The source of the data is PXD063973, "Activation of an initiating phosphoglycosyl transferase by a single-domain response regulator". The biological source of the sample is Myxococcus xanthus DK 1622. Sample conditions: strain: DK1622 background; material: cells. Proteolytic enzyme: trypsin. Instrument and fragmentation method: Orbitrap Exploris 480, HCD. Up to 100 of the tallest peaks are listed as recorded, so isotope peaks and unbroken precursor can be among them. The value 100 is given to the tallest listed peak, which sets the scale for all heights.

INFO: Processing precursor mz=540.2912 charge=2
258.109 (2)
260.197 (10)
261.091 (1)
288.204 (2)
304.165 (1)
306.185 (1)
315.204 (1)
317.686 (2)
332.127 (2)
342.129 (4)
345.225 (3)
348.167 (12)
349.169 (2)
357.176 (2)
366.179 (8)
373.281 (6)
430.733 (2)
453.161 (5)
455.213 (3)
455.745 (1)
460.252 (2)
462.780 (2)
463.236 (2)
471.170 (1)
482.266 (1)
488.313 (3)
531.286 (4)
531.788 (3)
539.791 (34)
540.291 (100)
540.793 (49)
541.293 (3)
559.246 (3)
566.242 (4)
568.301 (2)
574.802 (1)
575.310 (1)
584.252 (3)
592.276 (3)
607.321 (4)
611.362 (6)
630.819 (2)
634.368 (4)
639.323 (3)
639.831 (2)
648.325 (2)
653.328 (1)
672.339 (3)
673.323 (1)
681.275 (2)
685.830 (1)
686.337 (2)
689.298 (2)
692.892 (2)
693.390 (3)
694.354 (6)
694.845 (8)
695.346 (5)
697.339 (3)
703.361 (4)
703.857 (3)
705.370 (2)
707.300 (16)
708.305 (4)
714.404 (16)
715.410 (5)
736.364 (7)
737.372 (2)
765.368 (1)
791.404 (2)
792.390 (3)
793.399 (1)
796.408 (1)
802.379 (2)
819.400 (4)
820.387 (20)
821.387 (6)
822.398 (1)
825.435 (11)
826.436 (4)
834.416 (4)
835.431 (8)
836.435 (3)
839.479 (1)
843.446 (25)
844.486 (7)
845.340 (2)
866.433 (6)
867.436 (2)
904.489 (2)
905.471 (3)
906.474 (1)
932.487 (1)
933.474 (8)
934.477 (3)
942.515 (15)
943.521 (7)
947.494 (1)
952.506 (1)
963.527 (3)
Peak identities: 260.20: y2 | 342.13: int. PED | 348.17: b3-H2O | 349.17: b3-H2O+i | 366.18: b3 | 373.28: y3 | 455.21: int. VEPE | 463.24: b4 | 471.17: int. EPED | 488.31: y4 | 531.29: p-H2O²⁺ | 531.79: p-H2O²⁺+i | 540.29: p²⁺ | 540.79: p²⁺+i | 541.29: p²⁺+2i | 568.30: int. PEDLL | 592.28: b5 | 689.30: b6-H2O | 707.30: b6 | 708.31: b6+i | 714.40: y6 | 715.41: y6+i | 792.39: a7 | 793.40: a7+i | 802.38: b7-H2O | 820.39: b7 | 821.39: b7+i | 822.40: b7+2i | 825.44: y7-H2O | 826.44: y7-H2O+i | 843.45: y7 | 905.47: a8 | 906.47: a8+i | 933.47: b8 | 934.48: b8+i | 942.52: y8 | 943.52: y8+i
Candidates:
1) HVEPEDLLK (prob. 99%)
Precursor mass error: +1.8 ppm
Bonds covered: 8 of 8
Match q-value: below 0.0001
Source protein: ATP-dependent Clp protease ATP-binding subunit ClpX (clpX, Q9X5N1)
Organism: Myxococcus xanthus
Measured neutral mass: 1078.568 Da
Order taken from the database: none
Looks chimeric with: TLQEGQKVEFEVGR (3+), giving 460.25: y4 | 607.32: y5 | 736.36: y6 | 835.43: y7 | 963.53: y8